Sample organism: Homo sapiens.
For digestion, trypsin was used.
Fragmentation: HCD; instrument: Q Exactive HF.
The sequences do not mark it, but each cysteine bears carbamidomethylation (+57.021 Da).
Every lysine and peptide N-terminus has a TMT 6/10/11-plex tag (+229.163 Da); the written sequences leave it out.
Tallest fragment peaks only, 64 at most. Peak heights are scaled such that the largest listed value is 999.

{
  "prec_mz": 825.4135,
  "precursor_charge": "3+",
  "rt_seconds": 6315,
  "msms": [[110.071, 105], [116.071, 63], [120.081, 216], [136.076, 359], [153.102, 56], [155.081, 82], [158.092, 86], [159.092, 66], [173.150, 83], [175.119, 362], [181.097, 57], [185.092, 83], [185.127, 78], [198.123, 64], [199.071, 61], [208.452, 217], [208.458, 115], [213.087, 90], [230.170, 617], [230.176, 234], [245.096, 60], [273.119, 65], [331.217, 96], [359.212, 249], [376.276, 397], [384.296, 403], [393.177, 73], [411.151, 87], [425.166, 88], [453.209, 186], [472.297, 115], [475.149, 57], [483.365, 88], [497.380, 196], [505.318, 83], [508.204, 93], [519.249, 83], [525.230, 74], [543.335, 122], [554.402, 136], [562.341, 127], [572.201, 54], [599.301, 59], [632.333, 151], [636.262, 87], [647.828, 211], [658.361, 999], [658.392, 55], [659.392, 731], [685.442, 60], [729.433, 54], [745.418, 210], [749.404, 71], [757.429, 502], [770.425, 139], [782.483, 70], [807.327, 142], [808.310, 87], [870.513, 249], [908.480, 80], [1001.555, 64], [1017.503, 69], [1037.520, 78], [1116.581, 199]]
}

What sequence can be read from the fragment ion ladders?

The precursor ion at m/z 825.4135 carries charge 3+, so its neutral mass is 2473.219 Da.

y ladder, read from the C-terminal end, beginning with water plus a proton (19.018):
y1 376.276: +357.258 = K(+229.16)
y2 505.318: +129.042 = E
y3 562.341: +57.023 = G
y4 659.392: +97.051 = P
y? 1017.503: +358.111 = a stretch that the mass alone does not identify
Final y -> MH+: 1456.72 = a stretch that the mass alone does not identify

The b ions, taken from the N-terminus, build up from a proton (1.007):
b1 359.212: +358.205 = E with the terminal +229.16
b2 472.297: +113.085 = L/I
b3 543.335: +71.038 = A
b4 658.361: +115.026 = D
b5 757.429: +99.068 = V
b6 870.513: +113.084 = L/I
b7 1001.555: +131.042 = M
b8 1116.581: +115.026 = D

Given the precursor mass, the b ion at 1116.581 and the y ion at 1017.503 break bonds that are 341.15 apart: a stretch that the mass alone does not identify

Partial sequence: ELADVLMD<gap 341.15><gap 358.111>PGEK. L stands for leucine or isoleucine, which have the same mass.

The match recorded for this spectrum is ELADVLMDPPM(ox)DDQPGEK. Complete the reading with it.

The gap of 341.15 is PPM(ox), calculated 341.141.
The gap of 358.111 is DDQ, calculated 358.112.
Whole peptide: calculated 2473.212 Da, measured 2473.219.

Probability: 0.99
Annotated peaks:
- 230.170: cleaved tag
- 331.217: a1
- 359.212: b1
- 376.276: y1
- 472.297: b2
- 475.149: internal PM(ox)DD
- 505.318: y2
- 543.335: b3
- 562.341: y3
- 572.201: internal PPM(ox)DD
- 658.361: b4
- 659.392: y4
- 729.433: a5
- 757.429: b5
- 770.425: y5-NH3
- 870.513: b6
- 1001.555: b7
- 1017.503: y7
- 1116.581: b8